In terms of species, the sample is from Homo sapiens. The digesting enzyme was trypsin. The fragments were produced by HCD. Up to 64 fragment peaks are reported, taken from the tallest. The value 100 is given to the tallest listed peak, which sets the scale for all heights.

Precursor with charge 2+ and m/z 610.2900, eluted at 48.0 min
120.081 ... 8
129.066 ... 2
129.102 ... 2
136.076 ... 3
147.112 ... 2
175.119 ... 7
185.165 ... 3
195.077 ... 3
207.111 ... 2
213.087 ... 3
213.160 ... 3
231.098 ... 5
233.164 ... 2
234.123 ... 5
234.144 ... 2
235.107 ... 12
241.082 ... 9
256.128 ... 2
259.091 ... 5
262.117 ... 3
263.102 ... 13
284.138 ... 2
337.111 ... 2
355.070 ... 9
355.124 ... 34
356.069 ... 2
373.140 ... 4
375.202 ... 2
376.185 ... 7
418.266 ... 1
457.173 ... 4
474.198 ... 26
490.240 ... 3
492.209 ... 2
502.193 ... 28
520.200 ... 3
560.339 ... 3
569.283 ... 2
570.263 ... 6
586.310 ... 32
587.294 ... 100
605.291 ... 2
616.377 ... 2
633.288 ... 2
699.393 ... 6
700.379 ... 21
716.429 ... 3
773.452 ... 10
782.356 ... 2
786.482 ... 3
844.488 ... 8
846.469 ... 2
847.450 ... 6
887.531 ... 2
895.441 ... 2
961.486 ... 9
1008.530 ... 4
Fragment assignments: y1 175.119; y3 490.240; y4 587.294; y5 700.379; y6 847.450; y7 961.486; b2 259.091; b3 373.140; b4 520.200; b5 633.288; y4-H2O 569.283; y4-NH3 570.263; b2-H2O 241.082; b3-H2O 355.124; b4-H2O 502.193; a2 231.098; a4 492.209; a5 605.291; internal NF-CO 234.123; internal NF 262.117; internal PW 284.138; internal NFL 375.202; F immonium 120.081
Best hit: EENFLPWQ(deam)R (99%)
Error: -1.2 ppm
Cleavages seen: 6 of 8
Taxon: Homo sapiens
Residues whose order the peaks leave open: W7-Q8